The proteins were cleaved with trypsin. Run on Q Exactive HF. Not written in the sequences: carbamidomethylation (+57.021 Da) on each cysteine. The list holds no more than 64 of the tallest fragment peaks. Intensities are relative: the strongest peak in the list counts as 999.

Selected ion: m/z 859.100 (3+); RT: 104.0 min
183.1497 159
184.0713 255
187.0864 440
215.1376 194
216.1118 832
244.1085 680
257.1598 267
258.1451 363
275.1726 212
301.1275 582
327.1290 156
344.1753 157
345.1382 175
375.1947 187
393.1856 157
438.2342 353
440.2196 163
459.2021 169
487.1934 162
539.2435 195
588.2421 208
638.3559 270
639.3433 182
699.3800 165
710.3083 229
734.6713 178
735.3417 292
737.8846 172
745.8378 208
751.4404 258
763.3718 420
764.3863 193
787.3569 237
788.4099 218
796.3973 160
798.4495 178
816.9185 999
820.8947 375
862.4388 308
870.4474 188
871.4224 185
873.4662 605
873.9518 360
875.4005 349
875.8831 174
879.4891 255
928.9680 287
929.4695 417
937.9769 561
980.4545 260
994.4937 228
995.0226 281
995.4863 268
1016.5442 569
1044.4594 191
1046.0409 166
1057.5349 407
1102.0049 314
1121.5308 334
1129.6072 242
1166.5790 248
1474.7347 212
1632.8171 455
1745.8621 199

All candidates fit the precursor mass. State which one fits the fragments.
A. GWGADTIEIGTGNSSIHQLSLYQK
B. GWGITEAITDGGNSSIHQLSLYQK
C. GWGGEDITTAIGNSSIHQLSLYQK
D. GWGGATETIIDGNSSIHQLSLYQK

Selected: A, GWGADTIEIGTGNSSIHQLSLYQK. Counting the matched b and y ions gives 17 for A, 11 for B, 11 for C and 10 for D.

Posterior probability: 99%
Annotation: 215.1376 internal-TI, 216.1118 a2, 244.1085 b2, 257.1598 y2-H2O, 258.1451 y2-NH3, 275.1726 y2, 301.1275 b3, 345.1382 internal-GADT, 438.2342 y3, 487.1934 b5, 588.2421 b6, 638.3559 y5, 737.8846 y13^2, 751.4404 y6, 788.4099 y14^2, 816.9185 y15^2, 873.4662 y16^2, 879.4891 y7, 928.9680 y17-H2O^2, 929.4695 y17-NH3^2, 937.9769 y17^2, 1016.5442 y8, 1166.5790 y22^2, 1632.8171 y15